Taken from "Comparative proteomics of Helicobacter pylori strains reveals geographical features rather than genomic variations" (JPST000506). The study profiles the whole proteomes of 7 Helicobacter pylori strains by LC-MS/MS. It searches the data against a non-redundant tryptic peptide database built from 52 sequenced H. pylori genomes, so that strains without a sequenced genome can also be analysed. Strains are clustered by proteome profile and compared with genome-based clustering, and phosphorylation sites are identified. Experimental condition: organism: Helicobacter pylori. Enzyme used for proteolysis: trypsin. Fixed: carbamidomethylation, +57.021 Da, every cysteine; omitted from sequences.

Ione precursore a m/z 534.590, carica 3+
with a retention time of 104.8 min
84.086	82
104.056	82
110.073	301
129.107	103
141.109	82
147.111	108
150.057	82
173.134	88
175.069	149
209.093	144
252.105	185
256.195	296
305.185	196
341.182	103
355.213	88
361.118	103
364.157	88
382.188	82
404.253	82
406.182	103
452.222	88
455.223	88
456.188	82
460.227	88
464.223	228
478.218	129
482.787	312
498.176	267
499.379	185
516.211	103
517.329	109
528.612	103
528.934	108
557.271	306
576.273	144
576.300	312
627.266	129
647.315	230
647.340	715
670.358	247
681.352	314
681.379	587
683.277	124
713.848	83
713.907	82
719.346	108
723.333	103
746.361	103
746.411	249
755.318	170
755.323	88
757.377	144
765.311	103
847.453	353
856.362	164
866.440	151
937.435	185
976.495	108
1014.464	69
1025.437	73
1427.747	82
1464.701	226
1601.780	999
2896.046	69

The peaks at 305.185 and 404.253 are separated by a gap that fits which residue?
Here the gap is 99.068, a match for valine (V) with its residue mass of 99.068.

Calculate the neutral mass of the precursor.
1600.748 Da, the result of (m/z minus 1.00728) times 3.

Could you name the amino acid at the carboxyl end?
Lysine (K).

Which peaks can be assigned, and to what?
110.073	imm. H
147.111	y1
252.105	b2
305.185	y3
361.118	NMD internal
404.253	y4
478.218	b8++
498.176	b4
576.300	y6
647.340	y7
746.411	y8
755.318	b6
847.453	y9
856.362	b7
937.435	b8-H2O
976.495	y10
1464.701	y14

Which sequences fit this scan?
HNMDKETVAGDVSAK - 0.99

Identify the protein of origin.
Peptidoglycan-binding protein (BIZ48_07135, A0A1Q9JC45, Helicobacter pylori), residues 21 to 35 (not unique: other genes encoding it, 7).

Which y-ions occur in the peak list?
y1, y3, y4, y6, y7, y8, y9, y10 and y14.

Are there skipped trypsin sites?
1 left uncut: after K5.